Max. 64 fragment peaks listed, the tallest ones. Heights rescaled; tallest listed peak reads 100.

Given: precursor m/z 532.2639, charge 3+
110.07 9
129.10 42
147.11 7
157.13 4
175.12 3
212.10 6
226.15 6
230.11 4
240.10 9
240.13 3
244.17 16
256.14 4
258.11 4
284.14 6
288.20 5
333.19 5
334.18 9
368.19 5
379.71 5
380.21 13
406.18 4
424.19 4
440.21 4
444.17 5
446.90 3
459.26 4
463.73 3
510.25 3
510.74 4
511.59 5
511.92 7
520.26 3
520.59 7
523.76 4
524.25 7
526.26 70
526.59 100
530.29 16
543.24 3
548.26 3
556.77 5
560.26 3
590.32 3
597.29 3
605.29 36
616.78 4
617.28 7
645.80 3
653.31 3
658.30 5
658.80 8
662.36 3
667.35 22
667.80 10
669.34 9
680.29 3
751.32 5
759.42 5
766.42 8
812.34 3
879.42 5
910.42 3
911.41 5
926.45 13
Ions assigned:
m/z 110.07: H immonium
m/z 129.10: y1-H2O
m/z 147.11: y1
m/z 226.15: y2-H2O
m/z 230.11: a2
m/z 240.10: b2-H2O
m/z 244.17: y2
m/z 256.14: int PW-CO
m/z 258.11: b2
m/z 284.14: int PW
m/z 334.18: y6++
m/z 368.19: b3-H2O
m/z 406.18: b6-H2O++
m/z 424.19: int HANT
m/z 444.17: int PWC(+57.02)
m/z 459.26: y4
m/z 463.73: y8++
m/z 524.25: b8-H2O++
m/z 526.26: precursor-H2O+++
m/z 526.59: precursor-NH3+++
m/z 530.29: y5
m/z 543.24: int PWC(+57.02)V
m/z 548.26: y9-NH3++
m/z 556.77: y9++
m/z 560.26: b9-NH3++
m/z 605.29: y10++
m/z 616.78: b10-H2O++
m/z 617.28: b10-NH3++
m/z 667.35: y6
m/z 667.80: b11-NH3++
m/z 680.29: int PWC(+57.02)VH
m/z 766.42: y7
m/z 812.34: b6-NH3
m/z 910.42: b7-H2O
m/z 911.41: b7-NH3
m/z 926.45: y8
Candidate sequences:
- QEKPWC(+57.02)VHANTPK 99%
Modified residues: carbamidomethylation on C6; Precursor mass error: -1.5 ppm; Explained intensity: 77%; Bonds covered: 10 of 12; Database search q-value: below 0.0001; Neutral mass: 1593.770 Da; Order not fixed by the main ion series: Q1-E2, N10-T11

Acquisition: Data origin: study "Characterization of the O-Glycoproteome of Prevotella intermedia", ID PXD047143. The specimen is from Prevotella intermedia ATCC 25611 = DSM 20706. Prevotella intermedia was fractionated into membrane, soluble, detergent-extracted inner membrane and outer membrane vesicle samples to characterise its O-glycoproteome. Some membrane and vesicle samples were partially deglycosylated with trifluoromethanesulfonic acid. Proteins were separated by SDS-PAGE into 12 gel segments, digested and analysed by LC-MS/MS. Recorded for this sample: strain: ATCC 25611. Digestion was done with trypsin. The spectra were recorded on Orbitrap Fusion Lumos.